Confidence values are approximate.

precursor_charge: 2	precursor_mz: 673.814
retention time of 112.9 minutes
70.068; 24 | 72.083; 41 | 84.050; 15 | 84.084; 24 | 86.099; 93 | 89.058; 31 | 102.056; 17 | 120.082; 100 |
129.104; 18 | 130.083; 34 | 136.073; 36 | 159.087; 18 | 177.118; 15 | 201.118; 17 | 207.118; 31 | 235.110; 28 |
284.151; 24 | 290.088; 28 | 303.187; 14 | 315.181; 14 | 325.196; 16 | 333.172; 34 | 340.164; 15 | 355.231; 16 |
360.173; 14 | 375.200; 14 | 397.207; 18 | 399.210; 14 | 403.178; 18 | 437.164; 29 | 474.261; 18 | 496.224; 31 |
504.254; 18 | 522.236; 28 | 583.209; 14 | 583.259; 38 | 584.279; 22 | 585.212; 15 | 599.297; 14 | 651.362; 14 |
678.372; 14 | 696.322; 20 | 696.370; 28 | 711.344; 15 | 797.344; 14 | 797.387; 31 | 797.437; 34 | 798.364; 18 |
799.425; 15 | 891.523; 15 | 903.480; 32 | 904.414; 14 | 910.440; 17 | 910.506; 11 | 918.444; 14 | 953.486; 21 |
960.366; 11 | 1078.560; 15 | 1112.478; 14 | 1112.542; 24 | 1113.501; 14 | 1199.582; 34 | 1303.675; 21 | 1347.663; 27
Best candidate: FSSDITLSYEGK [very high, 99%]
PTMs: none; Molecular formula: C60H91N13O22; Calculated mass: 1345.6402 Da; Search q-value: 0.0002; Protein match: Phosphocarrier protein HPr (Lreu_1325, A5VL58); Protein's organism: Limosilactobacillus reuteri
Peak labels: 333.172 [y3 +EGK], 496.224 [y4 +Y], 583.259 [y5 +S], 696.370 [y6 +L], 797.387 [y7 +T], 399.210 [y7 2+], 910.506 [y8 +I], 1112.542 [y10 +SD], 1199.582 [y11 +S], 235.110 [b2 +FS], 437.164 [b4 +SD], 129.104 [y1-H2O], 130.083 [y1-NH3], 678.372 [y6-H2O], 340.164 [y6-NH3 2+], 504.254 [y9-H2O 2+], 207.118 [a2], 201.118 [internal LS], 403.178 [internal SSDI], 86.099 [imm. L/I], 102.056 [imm. E], 120.082 [imm. F], 136.073 [imm. Y]

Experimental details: Conditions of this sample: organism: Lactobacillus reuteri; strain: ATCC 23272; material: cell pellet; time: 60 h growth; medium: MRS broth, anaerobic. Digestion enzyme: trypsin. Mass spectrometer: TripleTOF 5600.